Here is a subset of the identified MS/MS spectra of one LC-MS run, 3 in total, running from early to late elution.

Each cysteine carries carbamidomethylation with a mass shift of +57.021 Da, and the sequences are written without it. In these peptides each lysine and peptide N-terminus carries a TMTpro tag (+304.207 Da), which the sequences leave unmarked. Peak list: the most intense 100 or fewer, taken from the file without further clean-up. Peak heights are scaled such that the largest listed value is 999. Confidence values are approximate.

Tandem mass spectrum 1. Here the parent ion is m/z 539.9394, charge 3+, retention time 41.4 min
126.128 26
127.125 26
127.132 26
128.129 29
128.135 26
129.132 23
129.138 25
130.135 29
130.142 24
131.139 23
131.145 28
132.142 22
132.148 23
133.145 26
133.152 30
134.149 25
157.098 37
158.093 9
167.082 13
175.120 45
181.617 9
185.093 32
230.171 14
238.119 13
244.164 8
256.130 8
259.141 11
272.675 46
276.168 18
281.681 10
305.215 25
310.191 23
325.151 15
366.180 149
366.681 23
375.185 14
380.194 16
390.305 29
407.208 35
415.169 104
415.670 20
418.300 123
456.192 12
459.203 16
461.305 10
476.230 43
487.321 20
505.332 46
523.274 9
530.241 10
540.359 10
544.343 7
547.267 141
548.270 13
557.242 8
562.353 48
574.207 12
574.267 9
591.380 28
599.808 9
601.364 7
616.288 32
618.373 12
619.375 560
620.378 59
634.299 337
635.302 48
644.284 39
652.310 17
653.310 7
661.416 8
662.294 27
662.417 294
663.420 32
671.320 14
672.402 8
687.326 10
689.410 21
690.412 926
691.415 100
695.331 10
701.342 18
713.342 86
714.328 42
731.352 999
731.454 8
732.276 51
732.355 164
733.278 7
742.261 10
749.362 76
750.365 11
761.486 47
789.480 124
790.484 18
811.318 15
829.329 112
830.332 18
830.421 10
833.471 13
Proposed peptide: LSGGAVPSAS[+79.9663]MTR
Estimated probability: 98%
Alternatives: none found
Mods: phosphorylation on S10 | Theoretical neutral mass: 1616.7918 Da | Precursor mass error: +2.8 ppm | Matched intensity: 89%
Peak identities:
  731.35 y7-H3PO4
  690.41 b5
  619.38 b4
  634.30 y6-H3PO4
  662.42 a5
  732.36 y7-H3PO4 13C
  366.18 y7-H3PO4^2+
  547.27 y5-H3PO4
  789.48 b6
  418.30 b1
  829.33 y7
  415.17 y7^2+
  691.42 b5 13C
  620.38 b4 13C
  732.28 y6
  562.35 b3
  635.30 y6-H3PO4 13C
  761.49 a6
  505.33 b2
  175.12 y1
  476.23 y4-H3PO4
  157.10 PS-CO internal
  407.21 y3
  663.42 a5 13C
  185.09 PS internal
  133.15 tag reporter
  128.13 tag reporter
  390.31 a1
  130.14 tag reporter
  131.15 tag reporter
  591.38 a4
  126.13 tag reporter
  127.13 tag reporter
  128.14 tag reporter
  133.15 tag reporter
  127.13 tag reporter
  134.15 tag reporter
  129.14 tag reporter
  305.22 whole tag
  130.14 tag reporter
  366.68 y7-H3PO4^2+ 13C
  132.15 tag reporter
  131.14 tag reporter
  129.13 tag reporter
  132.14 tag reporter
  415.67 y7^2+ 13C
  487.32 b2-H2O
  276.17 y2
  830.33 y7 13C
  790.48 b6 13C
  811.32 y7-H2O
  548.27 y5-H3PO4 13C
  167.08 PS-H2O internal
  238.12 PSA-H2O internal
  456.19 y8-NH3^2+
  574.21 y4
  259.14 y2-NH3
  830.42 y8-H3PO4
  158.09 y1-NH3
  557.24 y11^2+
  256.13 PSA internal
  672.40 b5-H2O
  733.28 y6 13C
  601.36 b4-H2O
  544.34 b3-H2O

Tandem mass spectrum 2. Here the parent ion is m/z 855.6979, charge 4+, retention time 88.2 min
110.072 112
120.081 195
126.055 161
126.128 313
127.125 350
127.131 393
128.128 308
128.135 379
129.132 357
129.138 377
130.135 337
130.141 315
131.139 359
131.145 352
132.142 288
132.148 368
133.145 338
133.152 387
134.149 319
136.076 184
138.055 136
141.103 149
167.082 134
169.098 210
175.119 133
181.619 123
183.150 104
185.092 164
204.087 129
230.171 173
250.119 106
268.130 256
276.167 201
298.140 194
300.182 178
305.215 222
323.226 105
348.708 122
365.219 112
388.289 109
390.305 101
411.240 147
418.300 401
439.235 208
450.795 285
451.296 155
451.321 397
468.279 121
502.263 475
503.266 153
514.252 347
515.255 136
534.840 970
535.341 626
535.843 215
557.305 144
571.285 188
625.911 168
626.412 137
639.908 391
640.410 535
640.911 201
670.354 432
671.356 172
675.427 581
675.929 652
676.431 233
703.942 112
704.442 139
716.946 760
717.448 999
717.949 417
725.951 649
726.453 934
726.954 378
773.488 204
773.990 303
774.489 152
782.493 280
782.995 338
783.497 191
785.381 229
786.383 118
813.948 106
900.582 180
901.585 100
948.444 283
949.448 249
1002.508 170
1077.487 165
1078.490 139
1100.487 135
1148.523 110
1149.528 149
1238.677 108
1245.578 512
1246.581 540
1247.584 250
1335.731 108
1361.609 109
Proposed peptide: YKPAPLATLPSTLDPAEYDVS[+79.9663]PETR
Estimated probability: 99%
Alternatives: none found
Mods: phosphorylation on S21 | Theoretical neutral mass: 3418.7558 Da | Precursor mass error: +1.9 ppm | Matched intensity: 82%
Peak identities:
  717.45 b8-H2O^2+ 13C
  534.84 b4^2+
  726.45 b8^2+ 13C
  716.95 b8-H2O^2+
  675.93 b7^2+ 13C
  725.95 b8^2+
  535.34 b4^2+ 13C
  675.43 b7^2+
  1246.58 y11-H3PO4 13C
  640.41 b6^2+ 13C
  1245.58 y11-H3PO4
  502.26 y4
  670.35 y6-H3PO4
  717.95 b8-H2O^2+ 13C2
  127.13 tag reporter
  639.91 b6^2+
  133.15 tag reporter
  128.14 tag reporter
  726.95 b8^2+ 13C2
  129.14 tag reporter
  132.15 tag reporter
  131.14 tag reporter
  129.13 tag reporter
  131.15 tag reporter
  127.13 tag reporter
  514.25 PSTLD internal
  783.00 b9^2+ 13C
  133.15 tag reporter
  130.14 tag reporter
  134.15 tag reporter
  130.14 tag reporter
  126.13 tag reporter
  128.13 tag reporter
  773.99 b9-H2O^2+ 13C
  132.14 tag reporter
  450.80 b2^2+
  948.44 y8-H3PO4
  782.49 b9^2+
  1247.58 y11-H3PO4 13C2
  949.45 y8-H3PO4 13C
  676.43 b7^2+ 13C2
  785.38 y7-H3PO4
  305.22 whole tag
  535.84 b4^2+ 13C2
  169.10 PA internal
  773.49 b9-H2O^2+
  640.91 b6^2+ 13C2
  276.17 y2
  298.14 PAE internal
  783.50 b9^2+ 13C2
  571.29 y5-H3PO4
  136.08 immonium Y
  900.58 b2
  671.36 y6-H3PO4 13C
  1077.49 y9-H3PO4
  185.09 PS internal
  451.30 b2^2+ 13C
  503.27 y4 13C
  774.49 b9-H2O^2+ 13C2
  141.10 PA-CO internal
  1149.53 y10-H3PO4 13C
  1078.49 y9-H3PO4 13C
  515.26 PSTLD internal 13C
  167.08 PS-H2O internal
  175.12 y1
  468.28 b1
  786.38 y7-H3PO4 13C
  1148.52 y10-H3PO4
  901.59 b2 13C

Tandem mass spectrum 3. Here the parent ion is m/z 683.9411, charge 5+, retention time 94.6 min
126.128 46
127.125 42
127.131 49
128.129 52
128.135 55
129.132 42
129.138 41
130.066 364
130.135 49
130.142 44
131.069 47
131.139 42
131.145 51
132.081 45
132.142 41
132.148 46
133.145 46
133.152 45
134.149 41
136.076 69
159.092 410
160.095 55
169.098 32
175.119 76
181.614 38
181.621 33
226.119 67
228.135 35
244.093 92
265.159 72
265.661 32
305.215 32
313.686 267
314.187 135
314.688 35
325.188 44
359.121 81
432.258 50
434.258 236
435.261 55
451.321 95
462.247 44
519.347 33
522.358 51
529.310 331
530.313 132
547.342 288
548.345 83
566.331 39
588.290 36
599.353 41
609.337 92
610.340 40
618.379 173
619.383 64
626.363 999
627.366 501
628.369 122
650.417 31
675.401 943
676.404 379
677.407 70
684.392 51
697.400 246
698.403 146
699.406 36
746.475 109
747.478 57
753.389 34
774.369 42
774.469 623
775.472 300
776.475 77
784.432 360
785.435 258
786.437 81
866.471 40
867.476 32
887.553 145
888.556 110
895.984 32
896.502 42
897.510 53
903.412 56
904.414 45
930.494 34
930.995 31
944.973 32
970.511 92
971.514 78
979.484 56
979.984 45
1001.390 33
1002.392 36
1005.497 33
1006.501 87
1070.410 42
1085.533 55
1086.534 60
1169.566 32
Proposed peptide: ELAGVLPQVHGS[+79.9663]WESLNEDWSAPPASVR
Estimated probability: 85%
Alternatives: ELAGVLPQVHGSWES[+79.9663]LNEDWSAPPASVR (10%)
Mods: phosphorylation on S12 | Theoretical neutral mass: 3414.6570 Da | Precursor mass error: +3.5 ppm | Matched intensity: 85%
Peak identities (first sequence):
  626.36 y6
  675.40 b4
  774.47 b5
  627.37 y6 13C
  159.09 immonium W
  676.40 b4 13C
  784.43 y8
  529.31 y5
  775.47 b5 13C
  547.34 b2
  313.69 y6^2+
  785.44 y8 13C
  697.40 y7
  434.26 b1
  618.38 b3
  698.40 y7 13C
  887.55 b6
  314.19 y6^2+ 13C
  530.31 y5 13C
  628.37 y6 13C2
  888.56 b6 13C
  746.48 a5
  609.34 y6-NH3
  970.51 y9
  244.09 NE internal
  548.35 b2 13C
  359.12 NED internal
  786.44 y8 13C2
  971.51 y9 13C
  776.48 b5 13C2
  175.12 y1
  265.16 y5^2+
  677.41 b4 13C2
  226.12 PQ internal
  619.38 b3 13C
  1086.53 y10 13C
  747.48 a5 13C
  979.48 b15-NH3^2+
  128.14 tag reporter
  1085.53 y10
  160.10 immonium W 13C
  435.26 b1 13C
  128.13 tag reporter
  131.15 tag reporter
  432.26 y4
  130.14 tag reporter
  127.13 tag reporter
  132.15 tag reporter
  133.15 tag reporter
  126.13 tag reporter
  133.15 tag reporter
  979.98 b15-NH3^2+ 13C
  462.25 PQVH internal
  130.14 tag reporter
  325.19 PQV internal
  131.14 tag reporter
  127.13 tag reporter
  129.13 tag reporter
  129.14 tag reporter
  132.14 tag reporter
  134.15 tag reporter
  610.34 y6-NH3 13C
  699.41 y7 13C2
  314.69 y6^2+ 13C2
  228.14 QV internal
  519.35 a2
  169.10 AP internal
  305.22 whole tag
  265.66 y5^2+ 13C

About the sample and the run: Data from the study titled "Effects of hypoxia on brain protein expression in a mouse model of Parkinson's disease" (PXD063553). Source species: Mus musculus. The sample: strain: C57BL/6J; material: substantia nigra; extract: phosphopeptide enrichment (Fe-NTA); method: TMTpro multiplex, Orbitrap LC-MS/MS; mixed conditions: alpha-synuclein monomer or preformed fibril injection, normoxia (21% oxygen) or hypoxia (11% oxygen). Proteins were digested with trypsin. Ion dissociation was performed by HCD.